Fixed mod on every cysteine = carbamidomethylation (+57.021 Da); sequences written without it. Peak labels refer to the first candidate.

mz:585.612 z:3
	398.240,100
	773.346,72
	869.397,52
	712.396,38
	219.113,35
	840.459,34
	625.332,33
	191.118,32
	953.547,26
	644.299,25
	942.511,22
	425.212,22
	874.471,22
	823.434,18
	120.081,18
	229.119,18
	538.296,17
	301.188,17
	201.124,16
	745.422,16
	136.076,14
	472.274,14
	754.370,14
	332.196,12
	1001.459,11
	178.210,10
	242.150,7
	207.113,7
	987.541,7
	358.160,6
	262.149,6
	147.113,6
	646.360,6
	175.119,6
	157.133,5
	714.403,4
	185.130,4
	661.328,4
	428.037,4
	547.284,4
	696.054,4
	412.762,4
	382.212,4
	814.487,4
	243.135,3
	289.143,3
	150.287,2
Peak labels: 175.119: y1 +R, 262.149: y2 +S, 425.212: y3 +Y, 538.296: y4 +L, 625.332: y5 +S, 754.370: y6 +E, 869.397: y7 +D, 644.299: b6, 773.346: b7 +E, 1001.459: b9 +ID, 358.160: internal DEI, 136.076: Imm-Y
Best hit: GTRVDDEIDESLYSR
Reliability: 99%
Elemental formula: C72H115N21O30
Calculated monoisotopic mass: 1753.8119 Da
Intensity explained: 34%
Backbone bonds with an ion: 9 of 14
Protein match: E1 ubiquitin-activating enzyme (LOC113501820, A0A7E5WEQ8)
Measured neutral mass: 1753.814 Da
Stretches of unproven order: G1-D6

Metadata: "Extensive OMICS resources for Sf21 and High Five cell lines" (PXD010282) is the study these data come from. Species listed for the study: Spodoptera frugiperda and Trichoplusia ni. Recorded for this sample: strain: High Five; material: cells; extract: tryptic peptides, high pH reversed-phase prefractionated; method: MaxQuant Andromeda peak list, HCD FTMS. The protease here was trypsin. The software merged each recognised isotope cluster into one peak at charge 1.